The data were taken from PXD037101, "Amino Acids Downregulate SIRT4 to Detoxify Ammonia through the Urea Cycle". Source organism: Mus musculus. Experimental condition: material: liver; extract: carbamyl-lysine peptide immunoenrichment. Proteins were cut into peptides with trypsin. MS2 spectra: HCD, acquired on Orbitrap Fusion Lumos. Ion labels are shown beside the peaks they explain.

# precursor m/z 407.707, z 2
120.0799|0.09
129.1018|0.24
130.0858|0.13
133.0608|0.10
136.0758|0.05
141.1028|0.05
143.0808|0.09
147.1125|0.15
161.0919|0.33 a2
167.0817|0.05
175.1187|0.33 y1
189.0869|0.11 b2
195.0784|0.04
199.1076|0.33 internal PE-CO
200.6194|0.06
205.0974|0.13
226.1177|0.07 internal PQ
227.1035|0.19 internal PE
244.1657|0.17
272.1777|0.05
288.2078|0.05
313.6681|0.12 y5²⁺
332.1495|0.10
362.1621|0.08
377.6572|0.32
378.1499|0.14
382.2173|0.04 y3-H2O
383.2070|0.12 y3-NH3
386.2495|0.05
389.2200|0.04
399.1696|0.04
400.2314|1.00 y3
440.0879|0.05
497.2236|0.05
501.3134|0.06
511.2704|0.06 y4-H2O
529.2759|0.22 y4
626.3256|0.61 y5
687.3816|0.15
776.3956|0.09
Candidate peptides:
  TSPEPQR (95%)
Modifications: none
Calculated mass: 813.3981 Da
Bonds covered: 4 of 6
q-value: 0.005
Protein's organism: Mus musculus
Observed mass: 813.399 Da
Residues whose order the peaks leave open: T1-S2, P5-Q6